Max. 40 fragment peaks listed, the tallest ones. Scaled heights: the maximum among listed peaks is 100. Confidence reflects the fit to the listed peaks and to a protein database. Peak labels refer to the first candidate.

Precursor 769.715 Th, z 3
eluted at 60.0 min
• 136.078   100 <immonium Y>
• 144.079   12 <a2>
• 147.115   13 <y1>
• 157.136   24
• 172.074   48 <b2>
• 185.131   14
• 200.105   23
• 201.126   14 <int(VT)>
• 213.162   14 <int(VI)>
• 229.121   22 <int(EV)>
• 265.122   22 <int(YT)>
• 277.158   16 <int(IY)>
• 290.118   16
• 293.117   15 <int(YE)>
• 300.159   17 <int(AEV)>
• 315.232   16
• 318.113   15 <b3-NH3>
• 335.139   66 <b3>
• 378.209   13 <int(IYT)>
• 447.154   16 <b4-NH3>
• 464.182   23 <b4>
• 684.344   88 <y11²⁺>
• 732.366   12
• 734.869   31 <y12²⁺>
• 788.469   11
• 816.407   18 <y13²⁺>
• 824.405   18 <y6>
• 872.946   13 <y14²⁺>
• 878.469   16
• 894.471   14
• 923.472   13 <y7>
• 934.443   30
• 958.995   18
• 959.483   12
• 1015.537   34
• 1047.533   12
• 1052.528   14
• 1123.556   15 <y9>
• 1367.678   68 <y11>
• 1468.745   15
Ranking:
* NGYEVIYTPFAEVTHFYEK, probability 0.99
Explained intensity: 71%
Bonds covered: 11 of 18
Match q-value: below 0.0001
Observed mass: 2306.123 Da
Residues whose order the peaks leave open: N1-G2, P9-F10, A11-E12, T14-E18

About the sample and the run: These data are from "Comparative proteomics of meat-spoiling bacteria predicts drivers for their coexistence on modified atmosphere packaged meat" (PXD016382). Sample details: material: bacterial cells; medium: meat simulation medium; time: exponential growth phase. The protease here was trypsin. Note that the data were acquired on Q Exactive HF-X with HCD fragmentation.